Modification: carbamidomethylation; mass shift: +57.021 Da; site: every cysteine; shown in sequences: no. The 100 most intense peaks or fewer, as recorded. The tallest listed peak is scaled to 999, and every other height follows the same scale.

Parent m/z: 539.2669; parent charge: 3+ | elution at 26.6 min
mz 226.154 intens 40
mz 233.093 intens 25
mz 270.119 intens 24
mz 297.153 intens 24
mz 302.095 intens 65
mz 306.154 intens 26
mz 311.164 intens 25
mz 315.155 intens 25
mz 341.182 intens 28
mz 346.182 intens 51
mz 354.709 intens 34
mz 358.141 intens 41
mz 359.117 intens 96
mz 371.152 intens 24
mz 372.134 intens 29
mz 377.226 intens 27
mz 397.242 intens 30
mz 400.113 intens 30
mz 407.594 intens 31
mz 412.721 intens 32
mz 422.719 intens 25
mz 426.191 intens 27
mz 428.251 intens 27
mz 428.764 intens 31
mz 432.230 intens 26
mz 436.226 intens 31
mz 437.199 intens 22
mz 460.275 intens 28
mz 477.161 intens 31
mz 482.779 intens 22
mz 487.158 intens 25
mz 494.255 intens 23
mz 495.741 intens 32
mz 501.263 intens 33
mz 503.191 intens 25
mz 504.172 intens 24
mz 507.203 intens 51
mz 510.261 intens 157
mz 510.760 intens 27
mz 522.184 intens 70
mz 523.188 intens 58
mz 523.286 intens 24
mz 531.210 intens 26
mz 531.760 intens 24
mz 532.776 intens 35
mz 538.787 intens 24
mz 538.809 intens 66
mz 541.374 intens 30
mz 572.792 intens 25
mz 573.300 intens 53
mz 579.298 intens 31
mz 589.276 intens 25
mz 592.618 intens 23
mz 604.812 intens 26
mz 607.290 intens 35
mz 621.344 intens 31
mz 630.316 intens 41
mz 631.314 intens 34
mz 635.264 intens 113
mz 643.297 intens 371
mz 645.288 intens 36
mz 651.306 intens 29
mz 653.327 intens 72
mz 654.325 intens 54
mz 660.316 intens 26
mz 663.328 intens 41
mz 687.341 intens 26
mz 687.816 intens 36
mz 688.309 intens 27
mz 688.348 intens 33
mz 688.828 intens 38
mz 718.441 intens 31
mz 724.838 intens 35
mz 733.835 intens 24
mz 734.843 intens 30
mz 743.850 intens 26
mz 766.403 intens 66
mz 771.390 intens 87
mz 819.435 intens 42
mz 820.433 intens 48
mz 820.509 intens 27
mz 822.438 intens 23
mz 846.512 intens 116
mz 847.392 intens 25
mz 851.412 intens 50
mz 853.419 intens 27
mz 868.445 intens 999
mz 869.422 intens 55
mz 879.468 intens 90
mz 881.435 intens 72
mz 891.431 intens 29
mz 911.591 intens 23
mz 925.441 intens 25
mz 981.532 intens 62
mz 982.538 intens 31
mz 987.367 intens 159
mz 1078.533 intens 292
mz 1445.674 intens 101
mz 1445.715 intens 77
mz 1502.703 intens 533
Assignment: LGADDYLPKPCNPR
Reliability: 0.99
Precursor mass error: -2.2 ppm
Measured neutral mass: 1614.779 Da
Fragment assignments: y5 (643.297) | y6 (771.390) | y7 (868.445) | y8 (981.532) | y9²⁺ (572.792) | y10²⁺ (630.316) | y11²⁺ (687.816) | y12 (1445.674) | y13 (1502.703) | b6 (635.264) | y7-NH3 (851.412) | b11-NH3²⁺ (607.290) | int PK (226.154) | int ADD (302.095) | int GADD (359.117) | int PCN (372.134) | y8 iso1 (982.538)

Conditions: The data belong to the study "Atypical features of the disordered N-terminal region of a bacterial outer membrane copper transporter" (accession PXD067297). Taxon: Caulobacter vibrioides NA1000. Conditions of this sample: strain: NA1000; medium: PYE. Protease: trypsin. Instrument of acquisition: timsTOF Pro.